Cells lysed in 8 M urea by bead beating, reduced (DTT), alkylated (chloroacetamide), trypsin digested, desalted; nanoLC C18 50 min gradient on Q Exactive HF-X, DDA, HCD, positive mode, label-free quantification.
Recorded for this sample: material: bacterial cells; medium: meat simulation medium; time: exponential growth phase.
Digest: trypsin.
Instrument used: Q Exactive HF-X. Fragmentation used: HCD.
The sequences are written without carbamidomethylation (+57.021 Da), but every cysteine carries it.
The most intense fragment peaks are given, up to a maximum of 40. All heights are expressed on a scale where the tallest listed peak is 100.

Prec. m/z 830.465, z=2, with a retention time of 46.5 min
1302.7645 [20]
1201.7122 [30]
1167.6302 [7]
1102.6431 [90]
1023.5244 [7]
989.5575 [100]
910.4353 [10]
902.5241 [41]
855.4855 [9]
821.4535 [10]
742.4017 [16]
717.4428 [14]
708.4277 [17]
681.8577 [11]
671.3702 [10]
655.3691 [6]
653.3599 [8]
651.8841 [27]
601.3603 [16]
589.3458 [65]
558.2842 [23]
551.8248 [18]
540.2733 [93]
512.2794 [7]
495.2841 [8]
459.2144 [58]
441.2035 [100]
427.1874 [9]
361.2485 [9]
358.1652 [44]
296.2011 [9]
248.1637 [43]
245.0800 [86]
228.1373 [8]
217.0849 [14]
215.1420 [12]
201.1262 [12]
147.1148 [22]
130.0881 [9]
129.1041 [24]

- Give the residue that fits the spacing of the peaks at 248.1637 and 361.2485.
  The gap comes to 113.0848. The residue that fits is leucine or isoleucine (L/I), residue mass 113.0841.

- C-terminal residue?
  K, lysine.

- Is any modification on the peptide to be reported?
  The answer is no.

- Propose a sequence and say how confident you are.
  DELTVISGQKPMITK, 99%

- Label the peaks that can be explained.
  m/z 129.1041: y1-H2O
m/z 130.0881: y1-NH3
m/z 147.1148: y1
m/z 201.1262: int. TV
m/z 215.1420: int. LT
m/z 217.0849: a2
m/z 245.0800: b2
m/z 248.1637: y2
m/z 358.1652: b3
m/z 361.2485: y3
m/z 441.2035: b4-H2O
m/z 459.2144: b4
m/z 495.2841: y9++
m/z 540.2733: b5-H2O
m/z 551.8248: y10++
m/z 558.2842: b5
m/z 589.3458: y5
m/z 601.3603: y11++
m/z 651.8841: y12++
m/z 653.3599: b6-H2O
m/z 671.3702: b6
m/z 708.4277: y13++
m/z 717.4428: y6
m/z 821.4535: p-H2O++
m/z 902.5241: y8
m/z 989.5575: y9
m/z 1102.6431: y10
m/z 1201.7122: y11
m/z 1302.7645: y12

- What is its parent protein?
  Large ribosomal subunit protein uL5 (rplE, A0AAW9KBD3, Carnobacterium maltaromaticum), residues 55 to 69.

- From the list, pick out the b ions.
  b2, b3, b4, b5 and b6.